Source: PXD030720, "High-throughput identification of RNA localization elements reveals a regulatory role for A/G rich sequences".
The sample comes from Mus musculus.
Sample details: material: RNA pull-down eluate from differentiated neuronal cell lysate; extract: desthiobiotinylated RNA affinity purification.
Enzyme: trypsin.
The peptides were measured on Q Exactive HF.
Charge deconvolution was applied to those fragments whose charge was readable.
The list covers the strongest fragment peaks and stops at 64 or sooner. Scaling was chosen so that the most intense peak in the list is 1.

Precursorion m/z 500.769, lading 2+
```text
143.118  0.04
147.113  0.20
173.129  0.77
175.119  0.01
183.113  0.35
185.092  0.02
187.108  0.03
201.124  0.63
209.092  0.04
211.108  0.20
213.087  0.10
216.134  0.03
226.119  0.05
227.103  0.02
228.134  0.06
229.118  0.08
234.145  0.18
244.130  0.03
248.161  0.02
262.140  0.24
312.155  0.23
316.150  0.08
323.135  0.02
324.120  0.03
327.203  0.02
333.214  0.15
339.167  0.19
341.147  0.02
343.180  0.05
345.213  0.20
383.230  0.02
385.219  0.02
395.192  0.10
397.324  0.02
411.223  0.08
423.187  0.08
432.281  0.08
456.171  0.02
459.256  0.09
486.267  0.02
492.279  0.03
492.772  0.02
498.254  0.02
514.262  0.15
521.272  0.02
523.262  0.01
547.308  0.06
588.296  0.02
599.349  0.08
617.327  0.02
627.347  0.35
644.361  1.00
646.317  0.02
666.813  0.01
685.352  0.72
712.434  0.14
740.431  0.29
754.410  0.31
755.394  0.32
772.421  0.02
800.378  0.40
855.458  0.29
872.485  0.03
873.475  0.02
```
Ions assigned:
147.113	y1
185.092	internal PD-CO
187.108	internal VS
201.124	a2
211.108	b2-H2O
213.087	internal PD
216.134	y2-H2O
226.119	internal QP
228.134	internal VQ
229.118	b2
234.145	y2
312.155	internal PDV
333.214	y3
339.167	b3-H2O
341.147	internal QPD
411.223	internal PDVV
432.281	y4
498.254	internal PDVVS
547.308	y5
644.361	y6
754.410	y7-H2O
755.394	y7-NH3
772.421	y7
Best hit: EVQPDVVSK 0.99
Mods: none
Calculated mass: 999.5237 Da
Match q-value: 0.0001
Source protein: Lipoyl synthase, mitochondrial (Lias, Q99M04)
Location: 266-274
Organism: Mus musculus